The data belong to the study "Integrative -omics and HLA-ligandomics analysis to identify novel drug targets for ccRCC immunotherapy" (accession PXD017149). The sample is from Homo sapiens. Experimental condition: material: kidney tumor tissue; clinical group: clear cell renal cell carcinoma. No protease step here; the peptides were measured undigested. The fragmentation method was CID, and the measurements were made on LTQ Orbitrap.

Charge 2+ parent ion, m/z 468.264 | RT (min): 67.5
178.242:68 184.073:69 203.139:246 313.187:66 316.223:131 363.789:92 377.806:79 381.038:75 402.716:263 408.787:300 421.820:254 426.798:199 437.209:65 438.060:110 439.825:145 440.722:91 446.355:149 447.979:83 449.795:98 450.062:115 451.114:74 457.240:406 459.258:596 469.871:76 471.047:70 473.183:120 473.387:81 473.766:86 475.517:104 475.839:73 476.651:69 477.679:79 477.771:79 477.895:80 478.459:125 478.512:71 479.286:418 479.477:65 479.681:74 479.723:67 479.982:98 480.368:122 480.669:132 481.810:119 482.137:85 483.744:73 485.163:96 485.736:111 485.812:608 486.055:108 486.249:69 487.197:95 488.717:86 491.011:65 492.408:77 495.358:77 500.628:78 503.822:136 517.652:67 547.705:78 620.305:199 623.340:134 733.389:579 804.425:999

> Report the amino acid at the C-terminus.
Leucine or isoleucine [L/I].

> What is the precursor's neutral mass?
Subtract 1.00728 from the m/z and multiply the result by 2: 934.513 Da.

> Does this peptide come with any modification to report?
None to report.

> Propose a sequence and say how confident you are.
IAQGSYIAL [probable]

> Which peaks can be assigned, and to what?
y2 (203.139); b3 (313.187); y3 (316.223); b5 (457.240); parent-H2O++ (459.258); y4 (479.286); b6 (620.305); y6 (623.340); b7 (733.389); b8 (804.425)

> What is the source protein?
BOS complex subunit NOMO1 (NOMO1, Q15155), residues 1156 to 1164; it is shared, with other genes numbering 2.

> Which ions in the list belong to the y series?
y2, y3, y4 and y6.

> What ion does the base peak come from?
That's b8 at m/z 804.425, in other words the first 8 residues (IAQGSYIA), charge 1+.

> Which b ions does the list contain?
b3, b5, b6, b7 and b8.